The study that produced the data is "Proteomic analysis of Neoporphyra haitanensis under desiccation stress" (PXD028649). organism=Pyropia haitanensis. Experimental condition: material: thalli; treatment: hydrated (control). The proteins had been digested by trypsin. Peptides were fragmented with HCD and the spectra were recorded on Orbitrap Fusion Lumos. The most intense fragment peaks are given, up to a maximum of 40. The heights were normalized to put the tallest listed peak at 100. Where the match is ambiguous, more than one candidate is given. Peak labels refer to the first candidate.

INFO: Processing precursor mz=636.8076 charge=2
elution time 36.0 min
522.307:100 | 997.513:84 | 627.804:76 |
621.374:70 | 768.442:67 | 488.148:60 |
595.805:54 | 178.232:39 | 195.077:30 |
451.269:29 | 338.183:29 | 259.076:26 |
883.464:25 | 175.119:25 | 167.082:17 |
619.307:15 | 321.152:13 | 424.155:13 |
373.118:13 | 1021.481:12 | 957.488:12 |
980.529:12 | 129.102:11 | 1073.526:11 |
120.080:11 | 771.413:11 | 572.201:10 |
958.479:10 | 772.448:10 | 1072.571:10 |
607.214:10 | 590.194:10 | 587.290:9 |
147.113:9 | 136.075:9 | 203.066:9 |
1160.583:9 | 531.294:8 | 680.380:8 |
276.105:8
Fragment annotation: [(522.307, "y4"), (997.513, "y8"), (627.804, "parent-18^2"), (621.374, "y5"), (768.442, "y6"), (488.148, "b4-17"), (451.269, "y3"), (338.183, "y2"), (259.076, "b2-17"), (883.464, "y7"), (175.119, "y1"), (321.152, "y2-17"), (373.118, "b3-17"), (120.080, "imm. F"), (136.075, "imm. Y"), (276.105, "b2")]
Proposed peptide: QM(+15.99)NDFVALYR
Assignment confidence: 99%
Also possible: none
Elemental formula: C56H85N15O17S | Explained intensity: 65% | Bonds covered: 8 of 9 | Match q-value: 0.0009 | Source protein: Uncharacterized protein (I4F81_003352, A0ACC3BRX8) | Residues: 184-193 | Residues whose order the peaks leave open: Q1-M2